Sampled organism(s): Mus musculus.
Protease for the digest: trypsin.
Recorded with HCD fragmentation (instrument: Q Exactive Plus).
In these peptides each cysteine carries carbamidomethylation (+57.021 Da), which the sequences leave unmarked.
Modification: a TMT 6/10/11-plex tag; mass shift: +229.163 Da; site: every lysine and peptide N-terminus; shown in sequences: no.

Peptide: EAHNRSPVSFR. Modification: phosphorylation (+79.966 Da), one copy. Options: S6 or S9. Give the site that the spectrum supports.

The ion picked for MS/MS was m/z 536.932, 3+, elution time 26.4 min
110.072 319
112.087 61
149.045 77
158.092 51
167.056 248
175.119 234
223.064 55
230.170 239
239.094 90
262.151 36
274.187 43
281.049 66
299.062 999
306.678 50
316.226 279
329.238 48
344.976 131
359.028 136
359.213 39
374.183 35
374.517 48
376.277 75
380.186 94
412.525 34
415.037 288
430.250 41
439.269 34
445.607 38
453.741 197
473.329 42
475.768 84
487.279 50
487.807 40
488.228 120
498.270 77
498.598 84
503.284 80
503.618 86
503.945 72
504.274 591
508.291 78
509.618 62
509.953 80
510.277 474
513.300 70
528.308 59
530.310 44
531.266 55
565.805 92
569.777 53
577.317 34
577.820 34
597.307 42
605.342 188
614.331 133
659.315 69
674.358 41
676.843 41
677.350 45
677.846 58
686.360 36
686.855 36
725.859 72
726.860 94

The evidence from y4 at 508.291 and y5 at 605.342 fits S6 and not S9. Modified at S6: EAHNRS(+79.97)PVSFR.

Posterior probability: 0.99
What each peak is: y1 = 175.12, y4 = 508.29, y5 = 605.34, b1 = 359.21, b2 = 430.25, y1-NH3 = 158.09, y6-H3PO4 = 674.36, b6-H3PO4^2 = 453.74, precursor-H3PO4^3 = 504.27, imm H = 110.07, imm R-NH3 = 112.09, intact tag = 230.17